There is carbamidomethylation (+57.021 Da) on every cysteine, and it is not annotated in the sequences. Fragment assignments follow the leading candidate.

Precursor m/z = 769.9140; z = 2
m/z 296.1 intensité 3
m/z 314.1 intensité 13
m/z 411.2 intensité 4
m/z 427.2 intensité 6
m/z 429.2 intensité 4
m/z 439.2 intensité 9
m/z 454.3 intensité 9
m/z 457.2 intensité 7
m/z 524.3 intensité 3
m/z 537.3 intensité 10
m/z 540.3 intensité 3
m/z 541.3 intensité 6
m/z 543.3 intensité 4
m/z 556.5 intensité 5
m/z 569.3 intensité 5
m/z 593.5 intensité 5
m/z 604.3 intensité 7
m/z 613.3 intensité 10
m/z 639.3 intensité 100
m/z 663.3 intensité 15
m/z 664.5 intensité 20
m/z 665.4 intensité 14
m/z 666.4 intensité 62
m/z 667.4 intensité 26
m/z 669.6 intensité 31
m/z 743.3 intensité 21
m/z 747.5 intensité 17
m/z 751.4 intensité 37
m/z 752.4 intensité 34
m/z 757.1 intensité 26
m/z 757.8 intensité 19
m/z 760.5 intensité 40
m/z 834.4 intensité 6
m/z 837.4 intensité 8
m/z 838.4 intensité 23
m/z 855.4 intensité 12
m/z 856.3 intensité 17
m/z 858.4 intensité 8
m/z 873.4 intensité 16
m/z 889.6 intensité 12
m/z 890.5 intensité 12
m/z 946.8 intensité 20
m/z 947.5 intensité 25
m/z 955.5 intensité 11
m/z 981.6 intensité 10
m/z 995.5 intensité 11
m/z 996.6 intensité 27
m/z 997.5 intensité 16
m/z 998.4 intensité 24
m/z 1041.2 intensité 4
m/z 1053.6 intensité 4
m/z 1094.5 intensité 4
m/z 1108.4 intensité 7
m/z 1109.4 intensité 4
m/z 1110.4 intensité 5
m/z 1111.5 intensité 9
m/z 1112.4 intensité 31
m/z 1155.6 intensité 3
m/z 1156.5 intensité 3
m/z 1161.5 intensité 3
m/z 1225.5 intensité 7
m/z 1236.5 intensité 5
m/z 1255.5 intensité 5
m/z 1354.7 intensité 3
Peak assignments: 454.3 [y4], 569.3 [y5 +D], 666.4 [y6 +P], 838.4 [y8 +AT], 998.4 [y9 +C], 1112.4 [y10 +N], 1225.5 [y11 +L], 613.3 [y11^2+], 669.6 [y12^2+ +L], 314.1 [b3 +SIL], 427.2 [b4 +L], 541.3 [b5 +N], 873.4 [b8 +CAT], 1156.5 [b11 +PDA], 1255.5 [b12 +V], 1354.7 [b13 +V], 1094.5 [y10-H2O], 604.3 [y11-H2O^2+], 296.1 [b3-H2O], 524.3 [b5-NH3], 855.4 [b8-H2O], 856.3 [b8-NH3], 760.5 [precursor-H2O^2+], 667.4 [y6 iso1]
Likeliest peptide: SILLNCATPDAVVR(+10)
Estimated confidence: 99%
PTMs: a heavy SILAC label on R14
Molecular formula: C59[13C]6H113N15[15N]4O21S
Calculated mass: 1537.8162 Da
Mass error: -1.8 ppm
Bond coverage: 11 of 13
Taxon: Homo sapiens
Observed mass: 1537.813 Da
Residues the ladder does not order: S1-I2, A7-T8

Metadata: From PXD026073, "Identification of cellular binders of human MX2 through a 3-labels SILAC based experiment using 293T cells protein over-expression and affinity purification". Taxonomy: Homo sapiens. SILAC-labelled 293T cells transfected with tagged constructs; streptavidin affinity purification; pooled samples on SDS-PAGE, in-gel trypsin digestion; nanoLC C18 reversed phase, Orbitrap Velos Pro, data-dependent Top20 CID. Sample conditions: strain: 293T; material: cell lysate; extract: streptavidin affinity purification. Proteins were subjected to digestion with trypsin. Note that the instrument was LTQ Orbitrap Velos. Fragment m/z values are accurate only to about 0.5.